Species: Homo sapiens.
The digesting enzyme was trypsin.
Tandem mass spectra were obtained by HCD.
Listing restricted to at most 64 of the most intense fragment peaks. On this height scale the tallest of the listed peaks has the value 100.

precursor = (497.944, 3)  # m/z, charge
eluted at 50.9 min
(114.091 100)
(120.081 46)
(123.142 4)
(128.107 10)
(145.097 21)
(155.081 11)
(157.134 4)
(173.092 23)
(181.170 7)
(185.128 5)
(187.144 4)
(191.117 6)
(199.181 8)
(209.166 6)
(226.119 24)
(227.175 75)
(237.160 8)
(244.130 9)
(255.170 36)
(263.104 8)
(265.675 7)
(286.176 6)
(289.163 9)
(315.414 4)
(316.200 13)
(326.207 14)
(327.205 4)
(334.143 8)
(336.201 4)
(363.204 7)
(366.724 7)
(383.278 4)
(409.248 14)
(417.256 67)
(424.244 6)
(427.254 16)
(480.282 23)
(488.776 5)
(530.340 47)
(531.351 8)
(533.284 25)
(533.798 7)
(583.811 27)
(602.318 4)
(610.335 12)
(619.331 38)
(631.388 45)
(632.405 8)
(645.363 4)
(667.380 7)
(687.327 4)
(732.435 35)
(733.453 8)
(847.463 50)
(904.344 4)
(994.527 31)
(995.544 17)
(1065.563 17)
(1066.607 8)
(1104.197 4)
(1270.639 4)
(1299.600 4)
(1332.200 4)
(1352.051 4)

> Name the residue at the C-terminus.
K = lysine.

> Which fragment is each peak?
417.256  y4
530.340  y5 +L
265.675  y5(2+)
631.388  y6 +T
316.200  y6(2+)
732.435  y7 +T
366.724  y7(2+)
847.463  y8 +D
994.527  y9 +F
1065.563  y10 +A
533.284  y10(2+)
583.811  y11(2+) +T
619.331  y12(2+) +A
255.170  b2 +(ac)-VL
326.207  b3 +A
427.254  b4 +T
645.363  b6 +AF
237.160  b2-H2O
409.248  b4-H2O
480.282  b5-H2O
114.091  a1
227.175  a2
145.097  internal-AT-CO
155.081  internal-AT-H2O
157.134  internal-LA-CO
173.092  internal-AT
185.128  internal-LA
226.119  internal-ATA-H2O
244.130  internal-ATA
263.104  internal-FD
286.176  internal-LAT
120.081  immonium F

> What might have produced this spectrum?
(ac)-VLATAFDTTLGGRK, 99%

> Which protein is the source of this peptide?
Heat shock 70 kDa protein 4 (HSPA4, P34932), residues 222 to 235.

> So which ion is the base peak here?
Ion: a1. m/z: 114.091. Corresponds to the first residue (V), charge 1+, minus CO.